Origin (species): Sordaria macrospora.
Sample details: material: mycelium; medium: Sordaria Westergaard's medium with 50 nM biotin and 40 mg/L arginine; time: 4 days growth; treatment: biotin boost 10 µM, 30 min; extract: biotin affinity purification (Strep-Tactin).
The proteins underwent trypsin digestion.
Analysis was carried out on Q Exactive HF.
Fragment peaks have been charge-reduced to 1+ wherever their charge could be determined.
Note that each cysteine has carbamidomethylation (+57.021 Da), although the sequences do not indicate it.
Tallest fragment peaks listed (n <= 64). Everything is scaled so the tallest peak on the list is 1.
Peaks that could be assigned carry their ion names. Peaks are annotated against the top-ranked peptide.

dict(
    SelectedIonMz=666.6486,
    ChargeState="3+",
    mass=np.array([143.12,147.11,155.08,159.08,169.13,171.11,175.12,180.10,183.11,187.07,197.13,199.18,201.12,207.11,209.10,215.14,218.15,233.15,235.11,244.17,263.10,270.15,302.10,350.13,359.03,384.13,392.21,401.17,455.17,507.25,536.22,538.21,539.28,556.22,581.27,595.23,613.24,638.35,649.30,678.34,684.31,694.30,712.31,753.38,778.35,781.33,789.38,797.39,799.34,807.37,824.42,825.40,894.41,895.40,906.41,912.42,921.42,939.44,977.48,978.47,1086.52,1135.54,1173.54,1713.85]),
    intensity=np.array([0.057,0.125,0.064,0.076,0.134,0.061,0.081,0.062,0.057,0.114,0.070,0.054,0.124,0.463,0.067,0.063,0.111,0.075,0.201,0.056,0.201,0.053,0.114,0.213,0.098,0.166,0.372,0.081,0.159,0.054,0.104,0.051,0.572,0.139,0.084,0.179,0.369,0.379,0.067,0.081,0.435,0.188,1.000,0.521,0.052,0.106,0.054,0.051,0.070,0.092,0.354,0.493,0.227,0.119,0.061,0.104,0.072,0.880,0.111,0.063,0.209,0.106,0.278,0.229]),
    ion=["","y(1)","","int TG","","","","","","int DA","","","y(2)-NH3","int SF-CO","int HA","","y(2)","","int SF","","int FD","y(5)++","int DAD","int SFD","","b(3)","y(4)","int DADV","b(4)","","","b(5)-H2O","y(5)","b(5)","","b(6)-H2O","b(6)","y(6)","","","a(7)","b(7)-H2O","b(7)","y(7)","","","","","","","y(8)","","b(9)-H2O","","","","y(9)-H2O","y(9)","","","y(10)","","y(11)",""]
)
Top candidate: MDHATGVLSFDADVFSSAK
How sure: confident
Also possible: none close
Chemical formula: C87H132N22O30S; Precursor error: +2.0 ppm; Matched intensity: 74%; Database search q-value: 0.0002; Protein's organism: Sordaria macrospora; Precursor neutral mass: 1996.924 Da; Residues whose order the peaks leave open: M1-H3